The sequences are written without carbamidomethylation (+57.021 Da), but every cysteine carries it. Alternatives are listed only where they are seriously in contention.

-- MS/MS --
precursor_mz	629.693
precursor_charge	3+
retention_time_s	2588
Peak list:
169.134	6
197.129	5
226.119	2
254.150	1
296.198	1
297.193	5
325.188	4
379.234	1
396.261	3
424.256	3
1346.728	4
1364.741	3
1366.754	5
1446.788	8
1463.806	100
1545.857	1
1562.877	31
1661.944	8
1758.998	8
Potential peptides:
* AGPVVPPCPGRIRHFKV - 90%
Elemental formula: C86H139N27O19S | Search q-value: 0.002 | Protein's organism: Homo sapiens | Precursor neutral mass: 1886.057 Da | Residues the ladder does not order: A1-G2, P7-H14, F15-V17
Ions assigned: y3++ +FKV 197.129; y11 1366.754; y12 +P 1463.806; y13 +V 1562.877; y14 +V 1661.944; y15 +P 1758.998; b3 +AGP 226.119; b4 +V 325.188; b5 +V 424.256; y12-NH3 1446.788; y13-NH3 1545.857; a4 297.193; a5 396.261; int. GPV 254.150; int. PVV 296.198

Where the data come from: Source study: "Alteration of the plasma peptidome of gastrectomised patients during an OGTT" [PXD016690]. Source species: Homo sapiens. The peptides were not produced by a protease digestion step. The peptides were measured on Q Exactive.